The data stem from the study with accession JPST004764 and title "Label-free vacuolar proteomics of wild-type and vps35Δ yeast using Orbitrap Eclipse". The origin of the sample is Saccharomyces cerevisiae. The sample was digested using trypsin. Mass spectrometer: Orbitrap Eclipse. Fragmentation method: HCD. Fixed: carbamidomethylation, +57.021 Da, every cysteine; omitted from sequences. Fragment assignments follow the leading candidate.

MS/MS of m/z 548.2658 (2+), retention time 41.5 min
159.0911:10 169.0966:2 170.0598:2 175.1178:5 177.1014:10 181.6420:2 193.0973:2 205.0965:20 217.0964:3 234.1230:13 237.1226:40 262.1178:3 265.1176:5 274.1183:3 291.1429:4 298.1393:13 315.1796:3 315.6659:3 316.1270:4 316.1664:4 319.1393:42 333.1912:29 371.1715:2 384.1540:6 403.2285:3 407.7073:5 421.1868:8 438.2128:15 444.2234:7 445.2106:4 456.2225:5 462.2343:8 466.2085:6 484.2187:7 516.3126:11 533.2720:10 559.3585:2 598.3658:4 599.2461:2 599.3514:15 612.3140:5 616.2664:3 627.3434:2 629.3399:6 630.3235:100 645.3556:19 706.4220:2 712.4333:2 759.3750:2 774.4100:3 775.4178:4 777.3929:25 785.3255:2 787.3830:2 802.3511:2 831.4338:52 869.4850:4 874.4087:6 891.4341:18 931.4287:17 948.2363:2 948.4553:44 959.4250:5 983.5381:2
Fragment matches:
159.0911  immonium W
169.0966  internal PA
177.1014  a2
205.0965  b2
234.1230  internal NF-CO
262.1178  internal NF
291.1429  a3
298.1393  internal PAE
315.1796  y2-H2O
315.6659  y5^2
316.1270  internal EW
316.1664  y2-NH3
319.1393  b3
333.1912  y2
438.2128  a4
444.2234  y3-H2O
445.2106  y3-NH3
462.2343  y3
466.2085  b4
484.2187  internal PAEW
533.2720  y4
612.3140  y5-H2O
630.3235  y5
759.3750  y6-H2O
777.3929  y6
874.4087  y7-NH3
891.4341  y7
931.4287  y8-NH3
948.4553  y8
Call: FGNFPAEWK 99%
PTMs: none
Matched intensity: 65%
Backbone bonds with an ion: 7 of 8
From protein: Protein RFS1 (RFS1, P38234)
Neutral mass: 1094.517 Da
Residues whose order the peaks leave open: W8-K9